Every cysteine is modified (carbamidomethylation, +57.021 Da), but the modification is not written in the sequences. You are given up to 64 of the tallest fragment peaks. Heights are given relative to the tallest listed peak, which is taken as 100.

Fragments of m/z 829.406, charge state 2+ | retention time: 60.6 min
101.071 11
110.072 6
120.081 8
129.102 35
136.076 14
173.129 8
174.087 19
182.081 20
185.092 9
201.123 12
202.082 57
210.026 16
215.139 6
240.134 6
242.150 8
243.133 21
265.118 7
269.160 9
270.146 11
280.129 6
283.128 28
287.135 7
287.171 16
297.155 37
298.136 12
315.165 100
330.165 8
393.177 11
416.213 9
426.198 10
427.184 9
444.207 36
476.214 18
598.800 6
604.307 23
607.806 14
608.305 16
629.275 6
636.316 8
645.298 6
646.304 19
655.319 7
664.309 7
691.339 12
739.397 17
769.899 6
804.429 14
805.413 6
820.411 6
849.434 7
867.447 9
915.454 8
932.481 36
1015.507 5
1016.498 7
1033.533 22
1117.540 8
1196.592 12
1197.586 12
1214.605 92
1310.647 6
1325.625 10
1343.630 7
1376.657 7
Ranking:
1. NSLEPSYQKSLQTY 99%
Modified residues: none | Monoisotopic mass: 1656.7995 Da | Matched intensity: 72% | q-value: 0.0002 | Protein: CLIP-associating protein 2 (CLASP2, O75122) | Measured neutral mass: 1656.797 Da | Order taken from the database: N1-S2, S6-Y7, K9-Q12
Interpreted peaks: b3 at 315.165, y10 at 1214.605, b2 at 202.082, b3-H2O at 297.155, b4 at 444.207, y2 at 283.128, internal-PSYQK at 604.307, internal-LE at 243.133, y1 at 182.081, a2 at 174.087, internal-PSYQ at 476.214, y6 at 739.397, y10^2+i at 608.305, a3 at 287.171, y10^2 at 607.806, imm. Y at 136.076, internal-SL at 201.123, internal-PSYQKS at 691.339, y10-NH3 at 1197.586, y10-H2O at 1196.592, b3-NH3 at 298.136, imm. Q at 101.071, y3-H2O at 393.177, b4-H2O at 426.198, y11-H2O at 1325.625, internal-PS at 185.092, b4-NH3 at 427.184, a4 at 416.213, y7 at 867.447, internal-SLE at 330.165, y9 at 1117.540, internal-LQ at 242.150, internal-SL-CO at 173.129, y11 at 1343.630, y7-H2O at 849.434, y2-H2O at 265.118, internal-LE-CO at 215.139, y10-H2O^2 at 598.800

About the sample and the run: The sample material stems from Homo sapiens. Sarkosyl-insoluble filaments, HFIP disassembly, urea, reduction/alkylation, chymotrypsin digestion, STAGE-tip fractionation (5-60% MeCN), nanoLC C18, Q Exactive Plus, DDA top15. Recorded for this sample: material: prefrontal cortex, sarkosyl-insoluble filament extract; clinical group: FTLD-TDP type C; extract: sarkosyl-insoluble, chymotrypsin digest; fraction: 2. Proteins were proteolysed with chymotrypsin. Acquired on Q Exactive Plus with HCD.